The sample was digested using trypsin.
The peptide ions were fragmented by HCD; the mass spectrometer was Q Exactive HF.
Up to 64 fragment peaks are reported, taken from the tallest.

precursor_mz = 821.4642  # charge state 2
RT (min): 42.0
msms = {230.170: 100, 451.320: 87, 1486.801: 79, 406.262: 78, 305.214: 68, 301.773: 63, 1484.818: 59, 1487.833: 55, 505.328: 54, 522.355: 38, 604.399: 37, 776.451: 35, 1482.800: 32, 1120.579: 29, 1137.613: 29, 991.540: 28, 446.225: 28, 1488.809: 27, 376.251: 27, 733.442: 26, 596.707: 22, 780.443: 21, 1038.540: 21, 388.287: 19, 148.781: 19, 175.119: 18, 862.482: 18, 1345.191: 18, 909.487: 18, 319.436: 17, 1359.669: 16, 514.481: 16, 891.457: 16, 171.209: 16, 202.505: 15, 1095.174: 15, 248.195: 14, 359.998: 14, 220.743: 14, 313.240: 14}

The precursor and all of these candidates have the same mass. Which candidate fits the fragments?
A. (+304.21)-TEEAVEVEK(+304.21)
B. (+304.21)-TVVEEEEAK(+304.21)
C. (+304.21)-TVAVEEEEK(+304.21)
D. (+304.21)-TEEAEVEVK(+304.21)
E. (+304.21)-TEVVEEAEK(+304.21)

Final answer: B, (+304.21)-TVVEEEEAK(+304.21). In terms of matched b and y ions, the counts are 2 for A, 13 for B, 4 for C, 2 for D and 7 for E.

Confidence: 99%
Explained peaks: y1 at 451.320, b1 at 406.262, tag ion at 305.214, b2 at 505.328, y2 at 522.355, b3 at 604.399, b7 at 1120.579, y7 at 1137.613, b6 at 991.540, b4 at 733.442, y4 at 780.443, y6 at 1038.540, b5 at 862.482, y5 at 909.487, y5-H2O at 891.457